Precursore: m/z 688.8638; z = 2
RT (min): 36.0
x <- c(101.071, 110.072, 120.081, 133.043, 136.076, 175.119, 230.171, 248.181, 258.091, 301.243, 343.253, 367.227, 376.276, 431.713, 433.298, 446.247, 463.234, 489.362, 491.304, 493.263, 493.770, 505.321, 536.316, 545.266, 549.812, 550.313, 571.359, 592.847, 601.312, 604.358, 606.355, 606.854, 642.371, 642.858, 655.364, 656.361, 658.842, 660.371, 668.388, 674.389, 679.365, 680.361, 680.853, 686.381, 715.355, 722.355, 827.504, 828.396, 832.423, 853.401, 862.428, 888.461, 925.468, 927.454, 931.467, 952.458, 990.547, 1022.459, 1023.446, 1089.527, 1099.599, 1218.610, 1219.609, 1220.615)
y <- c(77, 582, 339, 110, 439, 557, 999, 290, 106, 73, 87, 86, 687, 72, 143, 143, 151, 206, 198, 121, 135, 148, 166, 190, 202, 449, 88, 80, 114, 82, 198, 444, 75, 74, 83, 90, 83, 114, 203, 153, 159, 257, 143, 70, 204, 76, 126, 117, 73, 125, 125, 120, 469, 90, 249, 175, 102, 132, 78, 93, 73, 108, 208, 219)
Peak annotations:
imm H: 110.072
imm F: 120.081
y1+: 175.119
cleaved tag: 230.171
b2+: 446.247
b7++: 545.266
y5+: 655.364
precursor-NH3++: 680.361
b4+: 722.355
b5+: 853.401
y7+: 931.467
b6+: 952.458
b7+: 1089.527
First choice: [TMT6plex]-TDFEMVHLR, probability 0.99
Chemical formula: C58[13C]4H98N15[15N]O17S
Monoisotopic mass: 1375.7121 Da
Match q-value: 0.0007

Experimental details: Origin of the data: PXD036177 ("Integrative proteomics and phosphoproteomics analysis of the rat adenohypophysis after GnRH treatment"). In terms of species, the sample is from Rattus norvegicus. The sample: material: adenohypophysis; multiplexed conditions: negative control and GnRH (gonadorelin) treated. Protease used: trypsin. Mass spectrometer: Q Exactive HF. Fragmentation method: HCD.